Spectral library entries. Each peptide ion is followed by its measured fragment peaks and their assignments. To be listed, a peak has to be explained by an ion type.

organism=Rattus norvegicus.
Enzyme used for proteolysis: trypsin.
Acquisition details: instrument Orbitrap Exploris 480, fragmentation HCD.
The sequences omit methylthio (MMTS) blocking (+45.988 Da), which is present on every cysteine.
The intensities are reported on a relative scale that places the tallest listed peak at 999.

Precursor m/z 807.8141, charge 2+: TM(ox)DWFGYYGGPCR
BEGIN PEAKS
1366.534 <708> "y11"
1251.514 <333> "y10"
1065.425 <940> "y9"
918.359 <999> "y8"
861.333 <177> "y7"
698.273 <315> "y6"
550.196 <124> "b4"
535.208 <261> "y5"
522.198 <194> "a4"
478.189 <107> "y4"
364.117 <542> "b3"
300.119 <75> "b3-64"
249.090 <289> "b2"
212.103 <192> "int(GGP)"
185.092 <155> "b2-64"
175.119 <201> "y1"
159.092 <92> "Imm-W"
155.081 <74> "int(GP)"
136.076 <272> "Imm-Y"
120.081 <525> "Imm-F"
END PEAKS
Assignment confidence: confident

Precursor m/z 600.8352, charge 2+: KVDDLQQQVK
BEGIN PEAKS
1072.563 <314> "y9"
1054.554 <83> "b9"
973.494 <666> "y8"
955.480 <134> "b8"
938.473 <49> "b8-17"
858.461 <193> "y7"
827.424 <91> "b7"
743.444 <154> "y6"
699.369 <100> "b6"
682.335 <39> "b6-17"
630.361 <90> "y5"
592.323 <310> "p-17^2"
571.306 <69> "b5"
502.300 <72> "y4"
458.227 <84> "b4"
414.219 <71> "b7^2"
374.240 <60> "y3"
370.208 <101> "int(LQQ)"
356.229 <48> "y3-18"
350.188 <52> "b6^2"
343.198 <64> "b3"
246.182 <115> "y2"
228.170 <61> "b2"
211.144 <54> "b2-17"
147.113 <307> "y1"
130.087 <130> "y1-17"
129.102 <999> "y1-18"
END PEAKS
Assignment confidence: confident